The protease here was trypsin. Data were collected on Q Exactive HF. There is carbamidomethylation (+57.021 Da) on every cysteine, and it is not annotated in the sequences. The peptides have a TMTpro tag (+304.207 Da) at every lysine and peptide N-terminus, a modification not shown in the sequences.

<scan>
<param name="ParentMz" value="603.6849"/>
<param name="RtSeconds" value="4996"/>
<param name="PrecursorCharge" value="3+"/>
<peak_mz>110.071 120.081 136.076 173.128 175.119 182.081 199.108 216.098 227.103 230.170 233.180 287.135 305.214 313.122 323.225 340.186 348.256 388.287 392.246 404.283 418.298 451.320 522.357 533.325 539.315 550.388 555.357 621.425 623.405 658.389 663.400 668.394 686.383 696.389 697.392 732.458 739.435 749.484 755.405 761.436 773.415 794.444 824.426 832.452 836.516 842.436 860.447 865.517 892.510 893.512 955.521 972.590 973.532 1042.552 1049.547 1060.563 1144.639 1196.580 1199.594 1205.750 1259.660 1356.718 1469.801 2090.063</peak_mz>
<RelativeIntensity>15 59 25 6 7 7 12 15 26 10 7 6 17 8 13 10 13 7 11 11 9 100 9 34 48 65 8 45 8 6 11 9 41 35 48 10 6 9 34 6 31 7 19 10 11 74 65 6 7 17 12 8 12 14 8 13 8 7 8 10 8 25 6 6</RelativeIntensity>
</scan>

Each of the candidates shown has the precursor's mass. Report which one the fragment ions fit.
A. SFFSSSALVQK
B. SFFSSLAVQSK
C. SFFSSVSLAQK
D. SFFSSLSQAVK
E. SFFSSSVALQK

Answer D: SFFSSLSQAVK. b and y ions matched: 6 for A, 8 for B, 6 for C, 13 for D and 6 for E.

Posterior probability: 0.99
Peak labels:
- 120.081: imm. F
- 216.098: int(SQ)
- 287.135: int(SQA)
- 305.214: whole tag
- 392.246: b1
- 451.320: y1
- 539.315: b2
- 550.388: y2
- 621.425: y3
- 658.389: a3
- 686.383: b3
- 732.458: y4-NH3
- 749.484: y4
- 755.405: b4-H2O
- 773.415: b4
- 832.452: a5
- 836.516: y5
- 842.436: b5-H2O
- 860.447: b5
- 955.521: b6-H2O
- 973.532: b6
- 1042.552: b7-H2O
- 1060.563: b7
- 1259.660: b9